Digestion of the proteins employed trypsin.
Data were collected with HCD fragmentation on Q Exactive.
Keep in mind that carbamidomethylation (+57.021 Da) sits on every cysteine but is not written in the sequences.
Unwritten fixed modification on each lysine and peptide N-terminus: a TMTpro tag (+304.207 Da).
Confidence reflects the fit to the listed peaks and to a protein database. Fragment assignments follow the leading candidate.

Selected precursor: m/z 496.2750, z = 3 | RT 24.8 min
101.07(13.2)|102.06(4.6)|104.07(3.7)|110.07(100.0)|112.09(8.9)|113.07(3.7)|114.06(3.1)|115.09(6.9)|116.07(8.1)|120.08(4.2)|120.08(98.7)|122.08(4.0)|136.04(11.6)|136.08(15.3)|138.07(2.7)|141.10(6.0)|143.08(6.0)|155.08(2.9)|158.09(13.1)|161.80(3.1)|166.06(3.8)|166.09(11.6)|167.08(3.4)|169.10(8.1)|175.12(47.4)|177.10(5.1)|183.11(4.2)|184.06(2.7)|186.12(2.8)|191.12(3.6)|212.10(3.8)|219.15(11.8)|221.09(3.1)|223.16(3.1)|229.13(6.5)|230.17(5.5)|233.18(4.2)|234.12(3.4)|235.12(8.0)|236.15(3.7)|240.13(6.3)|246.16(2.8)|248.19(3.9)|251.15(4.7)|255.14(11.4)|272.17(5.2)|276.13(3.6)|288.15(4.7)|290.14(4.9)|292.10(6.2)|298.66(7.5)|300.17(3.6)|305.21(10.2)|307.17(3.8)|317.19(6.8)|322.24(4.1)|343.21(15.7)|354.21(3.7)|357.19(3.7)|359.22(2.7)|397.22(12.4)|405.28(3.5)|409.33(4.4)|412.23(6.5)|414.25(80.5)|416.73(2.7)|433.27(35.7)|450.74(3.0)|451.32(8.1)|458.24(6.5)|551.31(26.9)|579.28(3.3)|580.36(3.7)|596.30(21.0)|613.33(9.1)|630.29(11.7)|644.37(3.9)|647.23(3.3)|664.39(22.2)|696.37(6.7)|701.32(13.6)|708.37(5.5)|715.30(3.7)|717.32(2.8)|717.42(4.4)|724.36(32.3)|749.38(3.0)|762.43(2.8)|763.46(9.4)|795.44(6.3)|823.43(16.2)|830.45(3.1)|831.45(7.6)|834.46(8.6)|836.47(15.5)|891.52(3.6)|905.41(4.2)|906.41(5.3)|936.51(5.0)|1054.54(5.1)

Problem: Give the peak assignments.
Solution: 101.07 (Q immonium) | 110.07 (H immonium) | 112.09 (R-NH3 immonium) | 115.09 (AA-CO internal) | 141.10 (PA-CO internal) | 143.08 (AA internal) | 158.09 (y1-NH3) | 169.10 (PA internal) | 175.12 (y1) | 223.16 (LH-CO internal) | 229.13 (y2-NH3) | 235.12 (HP internal) | 240.13 (PAA internal) | 246.16 (y2) | 251.15 (LH internal) | 292.10 (M[Dioxidation]Q internal) | 300.17 (y3-NH3) | 305.21 (tag ion) | 317.19 (y3) | 397.22 (y4-NH3) | 405.28 (a1) | 414.25 (y4) | 433.27 (b1) | 551.31 (y5) | 579.28 (b2-NH3) | 596.30 (b2) | 664.39 (y6) | 696.37 (a3) | 724.36 (b3) | 763.46 (y7) | 795.44 (a4) | 823.43 (b4) | 891.52 (y8) | 936.51 (b5) | 1054.54 (y9)

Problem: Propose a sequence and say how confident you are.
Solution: QM[Dioxidation]QVLHPAAR (prob. 90%)

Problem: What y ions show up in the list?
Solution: y1, y2, y3, y4, y5, y6, y7, y8 and y9.